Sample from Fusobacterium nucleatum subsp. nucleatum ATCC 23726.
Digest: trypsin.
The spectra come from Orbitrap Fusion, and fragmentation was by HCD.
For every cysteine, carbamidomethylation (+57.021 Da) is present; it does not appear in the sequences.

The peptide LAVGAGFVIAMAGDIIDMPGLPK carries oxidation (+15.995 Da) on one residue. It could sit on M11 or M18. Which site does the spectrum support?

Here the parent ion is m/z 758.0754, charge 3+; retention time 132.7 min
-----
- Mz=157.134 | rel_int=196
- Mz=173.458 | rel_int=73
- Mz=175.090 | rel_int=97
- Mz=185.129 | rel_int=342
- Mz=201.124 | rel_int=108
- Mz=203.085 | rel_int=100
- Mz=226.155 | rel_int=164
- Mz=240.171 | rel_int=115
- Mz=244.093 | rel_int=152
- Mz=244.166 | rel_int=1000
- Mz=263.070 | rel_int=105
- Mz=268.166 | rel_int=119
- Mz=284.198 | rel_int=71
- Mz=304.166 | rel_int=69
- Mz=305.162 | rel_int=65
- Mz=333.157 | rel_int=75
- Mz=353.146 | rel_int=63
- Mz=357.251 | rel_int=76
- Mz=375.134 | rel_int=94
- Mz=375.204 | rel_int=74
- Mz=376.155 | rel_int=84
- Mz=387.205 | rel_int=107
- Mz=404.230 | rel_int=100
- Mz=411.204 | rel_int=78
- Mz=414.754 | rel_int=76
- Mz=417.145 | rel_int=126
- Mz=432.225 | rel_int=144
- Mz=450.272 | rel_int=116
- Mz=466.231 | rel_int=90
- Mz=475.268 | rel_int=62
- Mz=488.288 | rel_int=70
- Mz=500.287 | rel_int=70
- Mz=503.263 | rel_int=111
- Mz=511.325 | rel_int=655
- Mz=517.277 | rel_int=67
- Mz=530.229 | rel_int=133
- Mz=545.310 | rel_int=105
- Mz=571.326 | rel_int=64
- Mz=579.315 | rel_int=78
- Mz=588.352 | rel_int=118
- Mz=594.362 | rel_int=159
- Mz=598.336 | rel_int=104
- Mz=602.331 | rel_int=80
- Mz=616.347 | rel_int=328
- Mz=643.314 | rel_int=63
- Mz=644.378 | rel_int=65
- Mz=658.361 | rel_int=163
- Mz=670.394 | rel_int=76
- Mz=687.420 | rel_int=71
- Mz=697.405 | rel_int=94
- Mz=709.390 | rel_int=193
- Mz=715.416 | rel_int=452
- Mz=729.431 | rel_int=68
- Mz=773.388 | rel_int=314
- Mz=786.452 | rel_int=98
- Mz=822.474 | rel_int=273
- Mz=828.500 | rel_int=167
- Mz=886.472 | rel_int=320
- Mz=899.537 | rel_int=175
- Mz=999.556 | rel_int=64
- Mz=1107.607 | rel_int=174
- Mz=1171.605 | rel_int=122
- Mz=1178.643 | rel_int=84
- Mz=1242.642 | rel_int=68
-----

The modification is assigned to M18: LAVGAGFVIAMAGDIIDM(+15.99)PGLPK. Checked against y6 at 658.361, y7 at 773.388 and y8 at 886.472: M18 fits, no fit for M11.

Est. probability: 0.99
Peak labels:
- 244.166: y2
- 511.325: y5
- 715.416: b8
- 185.129: b2
- 616.347: b7
- 886.472: y8
- 773.388: y7
- 822.474: y8-CH4SO
- 157.134: a2
- 709.390: y7-CH4SO
- 899.537: b10
- 1107.607: y11-CH4SO
- 828.500: b9
- 226.155: y2-H2O
- 658.361: y6
- 594.362: y6-CH4SO
- 244.093: internal AGD
- 417.145: internal DM(+15.99)PG
- 1171.605: y11
- 268.166: internal PGL
- 588.352: a7
- 387.205: internal IAMA
- 263.070: internal DM(+15.99)
- 598.336: b7-H2O
- 203.085: internal AM
- 175.090: internal AM-CO
- 375.134: internal MAGD
- 697.405: b8-H2O
- 376.155: internal IDM(+15.99)
- 1178.643: y12-CH4SO
- 357.251: y3
- 333.157: internal GAGF
- 375.204: internal AGFV
- 687.420: a8
- 284.198: b3
- 500.287: y9²⁺
- 304.166: internal GFV
- 1242.642: y12
- 999.556: y9